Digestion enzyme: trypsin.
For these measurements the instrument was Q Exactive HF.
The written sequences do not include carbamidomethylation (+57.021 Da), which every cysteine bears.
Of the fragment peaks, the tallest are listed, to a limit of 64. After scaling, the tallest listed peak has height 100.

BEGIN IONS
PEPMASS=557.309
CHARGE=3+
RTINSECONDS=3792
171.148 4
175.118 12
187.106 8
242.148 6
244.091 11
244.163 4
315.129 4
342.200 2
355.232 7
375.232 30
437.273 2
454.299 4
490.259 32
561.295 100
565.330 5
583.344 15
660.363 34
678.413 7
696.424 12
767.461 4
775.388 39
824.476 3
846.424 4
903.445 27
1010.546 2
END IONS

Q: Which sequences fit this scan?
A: QLLVELAGADVADTVR (confidence 99%)

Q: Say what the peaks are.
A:
mz,ion
175.118,y1
242.148,b2
244.091,int(GAD)
315.129,int(AGAD)
342.200,int(LVE)
355.232,b3
375.232,y3
437.273,b4-NH3
454.299,b4
490.259,y4
561.295,y5
565.330,b5-H2O
583.344,b5
660.363,y6
678.413,b6-H2O
696.424,b6
767.461,b7
775.388,y7
824.476,b8
846.424,y8
903.445,y9
1010.546,b10

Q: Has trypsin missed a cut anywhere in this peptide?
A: Missed sites: 0.

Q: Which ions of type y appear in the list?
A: y1, y3, y4, y5, y6, y7, y8 and y9.

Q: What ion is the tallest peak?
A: Assignment for m/z 561.295: y5, i.e. the last 5 residues (ADTVR), charge 1+.

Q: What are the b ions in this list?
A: b2, b3, b4, b5, b6, b7, b8 and b10.